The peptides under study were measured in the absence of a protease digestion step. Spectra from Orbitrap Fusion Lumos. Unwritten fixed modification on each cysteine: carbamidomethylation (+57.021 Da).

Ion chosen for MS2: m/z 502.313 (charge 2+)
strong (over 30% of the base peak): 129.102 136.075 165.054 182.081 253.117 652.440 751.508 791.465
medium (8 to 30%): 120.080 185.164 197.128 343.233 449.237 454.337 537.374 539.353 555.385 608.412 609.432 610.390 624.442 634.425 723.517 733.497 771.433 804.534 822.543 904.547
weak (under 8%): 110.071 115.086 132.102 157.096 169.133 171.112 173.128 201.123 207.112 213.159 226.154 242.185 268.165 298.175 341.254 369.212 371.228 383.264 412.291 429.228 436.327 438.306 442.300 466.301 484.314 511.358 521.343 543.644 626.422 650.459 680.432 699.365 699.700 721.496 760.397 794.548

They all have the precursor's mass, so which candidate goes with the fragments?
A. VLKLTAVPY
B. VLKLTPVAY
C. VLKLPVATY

B; VLKLTPVAY. Matched b and y ion counts: 10 for A, 12 for B and 9 for C.

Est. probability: 0.99
Marked peaks:
y1 +Y: 182.081
y2 +A: 253.117
y4 +PV: 449.237
y7 +KLT: 791.465
y8 +L: 904.547
b2 +VL: 213.159
b3 +K: 341.254
b4 +L: 454.337
b5 +T: 555.385
b6 +P: 652.440
b7 +V: 751.508
b8 +A: 822.543
b4-18: 436.327
b5-18: 537.374
b6-18: 634.425
b7-18: 733.497
b8-18: 804.534
a2: 185.164
a6: 624.442
a8: 794.548
PV-28 internal: 169.133
VA internal: 171.112
PV internal: 197.128
LK internal: 242.185
PVA internal: 268.165
TPV internal: 298.175
KLT internal: 343.233
TPVA internal: 369.212
Y immonium: 136.075